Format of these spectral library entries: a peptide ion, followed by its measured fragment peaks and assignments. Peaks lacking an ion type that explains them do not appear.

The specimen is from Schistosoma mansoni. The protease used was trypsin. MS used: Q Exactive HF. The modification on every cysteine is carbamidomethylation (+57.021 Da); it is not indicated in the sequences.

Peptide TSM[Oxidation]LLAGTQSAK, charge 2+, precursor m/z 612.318
{86.097, 14.95%} (imm. L/I)
{129.102, 18.86%} (y1-H2O)
{147.113, 6.42%} (y1)
{189.087, 4.93%} (b2)
{235.074, 3.90%} (int(SM[Oxidation]))
{305.181, 11.33%} (y3)
{318.112, 5.18%} (b3-H2O)
{336.122, 19.73%} (b3)
{348.158, 4.66%} (int(SM[Oxidation]L))
{374.210, 6.98%} (int(M[Oxidation]LL))
{416.214, 7.76%} (y4-NH3)
{431.196, 3.15%} (b4-H2O)
{433.239, 3.22%} (y4)
{449.205, 8.83%} (b4)
{534.290, 6.73%} (y5)
{573.300, 5.61%} (y6-H2O)
{591.309, 43.12%} (y6)
{644.337, 5.91%} (y7-H2O)
{662.347, 100.00%} (y7)
{757.421, 3.49%} (y8-H2O)
{775.428, 81.45%} (y8)
{888.512, 51.90%} (y9)
{971.546, 4.78%} (y10-CH4SO)
Match confidence: 0.99

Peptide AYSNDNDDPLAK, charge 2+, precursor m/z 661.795
{129.102, 22.56%} (y1-H2O)
{130.086, 4.76%} (y1-NH3)
{136.076, 100.00%} (imm. Y)
{147.112, 19.38%} (y1)
{202.082, 6.00%} (int(SN))
{207.112, 75.37%} (a2)
{218.149, 19.03%} (y2)
{235.107, 17.20%} (b2)
{282.181, 4.06%} (int(PLA))
{428.286, 66.67%} (y4)
{543.314, 5.91%} (y5)
{772.378, 16.96%} (y7)
{887.409, 35.78%} (y8)
{1001.451, 11.99%} (y9)
{1088.471, 34.71%} (y10)
Match confidence: 0.99